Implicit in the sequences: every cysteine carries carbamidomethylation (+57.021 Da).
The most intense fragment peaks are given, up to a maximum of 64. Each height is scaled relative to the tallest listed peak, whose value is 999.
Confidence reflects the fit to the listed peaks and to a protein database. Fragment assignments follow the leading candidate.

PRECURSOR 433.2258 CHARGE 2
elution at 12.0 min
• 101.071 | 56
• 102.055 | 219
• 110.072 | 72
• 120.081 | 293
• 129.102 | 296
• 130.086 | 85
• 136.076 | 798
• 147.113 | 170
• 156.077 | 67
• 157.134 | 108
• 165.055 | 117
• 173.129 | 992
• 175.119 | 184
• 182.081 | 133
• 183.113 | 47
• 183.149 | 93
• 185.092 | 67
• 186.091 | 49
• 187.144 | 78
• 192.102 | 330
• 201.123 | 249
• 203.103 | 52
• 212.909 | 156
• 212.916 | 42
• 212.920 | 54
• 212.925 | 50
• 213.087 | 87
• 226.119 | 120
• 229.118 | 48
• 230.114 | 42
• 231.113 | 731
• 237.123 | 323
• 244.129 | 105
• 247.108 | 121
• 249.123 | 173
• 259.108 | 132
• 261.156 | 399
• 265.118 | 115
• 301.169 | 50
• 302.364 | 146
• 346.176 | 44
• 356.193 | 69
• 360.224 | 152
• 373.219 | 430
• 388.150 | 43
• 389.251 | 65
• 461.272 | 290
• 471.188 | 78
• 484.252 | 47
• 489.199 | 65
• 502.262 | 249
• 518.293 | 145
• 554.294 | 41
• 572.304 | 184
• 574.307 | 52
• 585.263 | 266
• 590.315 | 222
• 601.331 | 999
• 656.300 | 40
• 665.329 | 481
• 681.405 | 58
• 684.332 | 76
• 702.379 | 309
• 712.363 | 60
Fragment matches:
m/z 175.119: y1 +R
m/z 389.251: y3 +LT
m/z 518.293: y4 +E
m/z 665.329: y5 +M(+15.99)
m/z 201.123: b2 +TV
m/z 601.331: y5-CH4SO
m/z 183.113: b2-H2O
m/z 173.129: a2
m/z 102.055: imm(E)
Peptide call: TVM(+15.99)ELTR (0.98)
Modifications: oxidation on M3
Chemical formula: C35H64N10O13S
Theoretical neutral mass: 864.4375 Da
Intensity explained: 28%
Cleavages seen: 4 of 6
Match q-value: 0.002
Neutral mass: 864.437 Da

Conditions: Species of origin: Legionella pneumophila. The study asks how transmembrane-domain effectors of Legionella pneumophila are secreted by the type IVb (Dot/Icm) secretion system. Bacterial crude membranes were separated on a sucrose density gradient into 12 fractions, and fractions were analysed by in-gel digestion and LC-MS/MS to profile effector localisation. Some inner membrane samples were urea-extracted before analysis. Proteolysis: trypsin. Measured on Q Exactive (HCD).